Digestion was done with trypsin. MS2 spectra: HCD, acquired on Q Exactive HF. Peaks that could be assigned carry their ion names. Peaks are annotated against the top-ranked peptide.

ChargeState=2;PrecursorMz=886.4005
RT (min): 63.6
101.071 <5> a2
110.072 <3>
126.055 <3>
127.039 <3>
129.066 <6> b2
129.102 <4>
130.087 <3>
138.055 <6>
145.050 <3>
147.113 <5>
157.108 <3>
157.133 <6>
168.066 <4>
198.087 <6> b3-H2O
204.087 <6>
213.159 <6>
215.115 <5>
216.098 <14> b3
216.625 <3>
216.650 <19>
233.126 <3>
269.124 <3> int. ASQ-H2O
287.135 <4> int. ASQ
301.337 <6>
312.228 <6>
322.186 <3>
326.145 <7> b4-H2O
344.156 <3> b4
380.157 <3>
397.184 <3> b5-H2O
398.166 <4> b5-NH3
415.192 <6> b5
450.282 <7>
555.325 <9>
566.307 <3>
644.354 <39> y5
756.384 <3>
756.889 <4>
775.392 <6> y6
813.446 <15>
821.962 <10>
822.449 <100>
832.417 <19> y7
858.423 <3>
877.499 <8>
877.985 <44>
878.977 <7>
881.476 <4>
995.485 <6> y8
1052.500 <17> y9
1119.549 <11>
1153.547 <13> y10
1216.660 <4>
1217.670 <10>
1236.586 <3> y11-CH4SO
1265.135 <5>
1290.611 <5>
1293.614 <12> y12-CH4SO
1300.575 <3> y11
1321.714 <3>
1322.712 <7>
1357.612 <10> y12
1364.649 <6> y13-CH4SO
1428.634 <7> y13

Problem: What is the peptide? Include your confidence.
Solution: GASQAGM[Oxidation]TGYGMPRQIM (high, 99%)

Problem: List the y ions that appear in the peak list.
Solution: y5, y6, y7, y8, y9, y10, y11, y12 and y13.

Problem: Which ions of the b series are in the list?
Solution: b2, b3, b4 and b5.